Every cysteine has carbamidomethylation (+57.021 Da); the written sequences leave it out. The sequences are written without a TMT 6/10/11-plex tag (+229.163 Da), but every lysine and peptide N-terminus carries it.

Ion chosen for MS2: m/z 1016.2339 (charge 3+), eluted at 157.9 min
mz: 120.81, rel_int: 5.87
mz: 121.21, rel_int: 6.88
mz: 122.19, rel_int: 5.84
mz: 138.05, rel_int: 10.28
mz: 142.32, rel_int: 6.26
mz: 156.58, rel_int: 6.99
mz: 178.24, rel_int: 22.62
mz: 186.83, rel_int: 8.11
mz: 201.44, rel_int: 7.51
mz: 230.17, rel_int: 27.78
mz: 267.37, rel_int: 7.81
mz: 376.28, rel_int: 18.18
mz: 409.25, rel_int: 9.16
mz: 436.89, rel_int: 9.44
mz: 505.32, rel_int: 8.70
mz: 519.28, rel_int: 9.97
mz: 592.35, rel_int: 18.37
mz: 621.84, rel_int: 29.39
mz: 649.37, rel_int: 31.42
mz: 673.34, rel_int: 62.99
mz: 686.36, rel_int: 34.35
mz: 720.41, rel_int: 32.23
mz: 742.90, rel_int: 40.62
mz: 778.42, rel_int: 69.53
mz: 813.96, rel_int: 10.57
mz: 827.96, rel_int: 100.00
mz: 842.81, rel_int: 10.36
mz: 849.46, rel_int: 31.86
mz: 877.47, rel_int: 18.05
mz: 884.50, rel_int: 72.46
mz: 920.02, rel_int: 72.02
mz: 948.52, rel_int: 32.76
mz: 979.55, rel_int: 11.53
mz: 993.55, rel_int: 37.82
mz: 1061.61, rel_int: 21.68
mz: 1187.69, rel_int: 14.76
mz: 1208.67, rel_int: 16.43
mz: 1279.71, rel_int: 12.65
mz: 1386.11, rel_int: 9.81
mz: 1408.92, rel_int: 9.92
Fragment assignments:
  827.96 b11++
  884.50 b12++
  920.02 b13++
  778.42 b10++
  673.34 b4
  742.90 b9++
  993.55 b14++
  686.36 b8++
  948.52 y7
  720.41 y5
  849.46 y6
  649.37 y4
  621.84 b7++
  230.17 cleaved tag
  1061.61 y8
  592.35 y3
  376.28 y1
  1208.67 y9
  1187.69 y18++
  1279.71 y10
  505.32 y2
Leading candidate: EAQDPKDEIAVLAFLVEAGSEK - 99%
Monoisotopic mass: 3045.6843 Da
Precursor mass error: -1.4 ppm
Intensity explained: 81%
Protein's organism: Felis catus
Precursor neutral mass: 3045.680 Da
Residues the ladder does not order: E1-D4, P5-D7

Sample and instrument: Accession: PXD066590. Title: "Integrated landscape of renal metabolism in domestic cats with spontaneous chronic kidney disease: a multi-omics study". The sample is from Felis catus. Experimental condition: material: kidney medulla. Digest: trypsin. Mass spectrometer: Orbitrap Fusion Lumos.